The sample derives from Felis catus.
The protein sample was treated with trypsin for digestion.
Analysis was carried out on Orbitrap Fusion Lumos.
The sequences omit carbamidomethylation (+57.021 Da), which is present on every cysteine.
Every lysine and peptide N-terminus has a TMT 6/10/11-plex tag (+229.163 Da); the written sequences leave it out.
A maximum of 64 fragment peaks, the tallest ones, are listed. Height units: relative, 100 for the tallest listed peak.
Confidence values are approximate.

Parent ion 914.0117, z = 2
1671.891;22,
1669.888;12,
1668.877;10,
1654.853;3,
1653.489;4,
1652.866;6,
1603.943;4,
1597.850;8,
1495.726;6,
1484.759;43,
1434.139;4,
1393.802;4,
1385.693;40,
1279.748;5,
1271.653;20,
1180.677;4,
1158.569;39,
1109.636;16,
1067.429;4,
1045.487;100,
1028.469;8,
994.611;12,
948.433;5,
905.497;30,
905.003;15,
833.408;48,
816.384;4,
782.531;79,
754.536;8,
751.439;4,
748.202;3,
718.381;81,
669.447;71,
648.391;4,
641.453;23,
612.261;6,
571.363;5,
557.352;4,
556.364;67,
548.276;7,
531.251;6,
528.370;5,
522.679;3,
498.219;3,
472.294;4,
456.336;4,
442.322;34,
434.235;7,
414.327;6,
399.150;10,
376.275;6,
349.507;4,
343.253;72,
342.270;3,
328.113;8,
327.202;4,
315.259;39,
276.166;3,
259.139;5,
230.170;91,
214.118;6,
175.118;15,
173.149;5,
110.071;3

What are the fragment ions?
175.118  y1
276.166  y2
434.235  y4
548.276  y5
718.381  y7
833.408  y8
948.433  y9
1045.487  y10
1158.569  y11
1271.653  y12
1385.693  y13
1484.759  y14
343.253  b1
442.322  b2
556.364  b3
669.447  b4
782.531  b5
994.611  b7
1109.636  b8
1180.677  b9
1279.748  b10
259.139  y2-17
531.251  y5-17
816.384  y8-17
1028.469  y10-17
315.259  a1
414.327  a2
528.370  a3
641.453  a4
754.536  a5
905.003  p-18^2
905.497  p-17^2
214.118  int VN
327.202  int VNL
328.113  int PDD
399.150  int PDDA
498.219  int PDDAV
612.261  int PDDAVN
230.170  cleaved tag

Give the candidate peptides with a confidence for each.
* IVNLLPDDAVNSATR, probability 99%

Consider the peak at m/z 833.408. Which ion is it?
m/z: 833.408 | Ion: y8 | Description: the last 8 residues (DAVNSATR), charge 1+

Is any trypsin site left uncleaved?
Zero.

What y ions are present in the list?
y1, y2, y4, y5, y7, y8, y9, y10, y11, y12, y13 and y14.